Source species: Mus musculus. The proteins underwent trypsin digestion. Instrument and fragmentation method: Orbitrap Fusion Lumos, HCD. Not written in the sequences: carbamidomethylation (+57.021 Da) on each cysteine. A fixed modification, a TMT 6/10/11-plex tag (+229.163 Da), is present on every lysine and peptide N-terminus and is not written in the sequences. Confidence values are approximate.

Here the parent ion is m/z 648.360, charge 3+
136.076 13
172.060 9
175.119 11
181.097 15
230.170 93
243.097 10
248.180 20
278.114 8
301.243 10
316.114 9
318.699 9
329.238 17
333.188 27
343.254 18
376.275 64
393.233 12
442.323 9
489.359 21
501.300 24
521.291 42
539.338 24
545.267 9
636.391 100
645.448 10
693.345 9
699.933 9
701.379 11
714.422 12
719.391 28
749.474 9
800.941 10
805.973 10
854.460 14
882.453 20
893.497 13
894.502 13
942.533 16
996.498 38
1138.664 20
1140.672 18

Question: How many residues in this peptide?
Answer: Residue count: 12.

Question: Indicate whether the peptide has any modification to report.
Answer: None.

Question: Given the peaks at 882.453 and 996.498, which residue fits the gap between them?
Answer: The gap comes to 114.045. The residue that fits is asparagine (N), residue mass 114.043.

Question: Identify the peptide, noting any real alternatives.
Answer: YQPTYNPTLPYK - near certain, 99%

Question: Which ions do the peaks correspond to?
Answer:
y1	376.28
y2	539.34
y3	636.39
y3(2+)	318.70
y4	749.47
b1	393.23
b2	521.29
b4	719.39
b5	882.45
b6	996.50
b4-H2O	701.38
a5	854.46
YN internal	278.11
Imm-Y	136.08
intact tag	230.17

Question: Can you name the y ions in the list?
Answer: y1, y2, y3 and y4.

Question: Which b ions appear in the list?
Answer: b1, b2, b4, b5 and b6.

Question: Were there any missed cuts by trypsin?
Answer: No, none.